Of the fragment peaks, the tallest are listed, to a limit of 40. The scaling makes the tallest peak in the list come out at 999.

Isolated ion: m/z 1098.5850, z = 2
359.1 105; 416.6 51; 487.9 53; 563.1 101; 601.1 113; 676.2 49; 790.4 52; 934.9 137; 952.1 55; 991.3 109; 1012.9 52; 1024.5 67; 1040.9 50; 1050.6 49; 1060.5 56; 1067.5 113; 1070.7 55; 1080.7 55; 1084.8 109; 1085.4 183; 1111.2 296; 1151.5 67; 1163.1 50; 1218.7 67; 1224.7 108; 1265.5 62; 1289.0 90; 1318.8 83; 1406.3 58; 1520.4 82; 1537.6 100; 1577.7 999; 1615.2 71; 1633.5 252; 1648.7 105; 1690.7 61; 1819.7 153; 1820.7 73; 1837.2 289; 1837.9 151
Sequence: LTIGYAPQQISSFNIGFPSR, probability 99%
Monoisotopic mass: 2195.1375 Da
Mass error: +8.2 ppm
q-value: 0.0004
Taxon: Trichococcus patagoniensis
Order taken from the database: L1-T2, G4-Y5, P7-Q9, S12-F13, P18-R20
Matched peaks: y_3 (359.1) | y_4-H2O (487.9) | y_5 (563.1) | b_6-H2O (601.1) | y_6 (676.2) | y_7 (790.4) | y_17²⁺ (934.9) | y_18²⁺ (991.3) | y_9 (1024.5) | b_10-H2O (1067.5) | b_10 (1085.4) | y_10 (1111.2) | y_11 (1224.7) | b_14 (1520.4) | y_14 (1577.7) | b_15 (1633.5) | y_15 (1648.7) | b_16 (1690.7) | b_17-H2O (1819.7) | b_17 (1837.9)

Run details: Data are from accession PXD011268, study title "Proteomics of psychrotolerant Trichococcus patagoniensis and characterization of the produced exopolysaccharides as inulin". Sample from Trichococcus patagoniensis. Experimental condition: strain: DSM 18806T; material: cells; treatment: growth at 30 °C; extract: French press lysate, in-gel tryptic digest; fraction: gel slice c. Peptides were produced with trypsin as the protease. Data were collected with CID fragmentation on LTQ Orbitrap. Fragment tolerance: 0.5 m/z.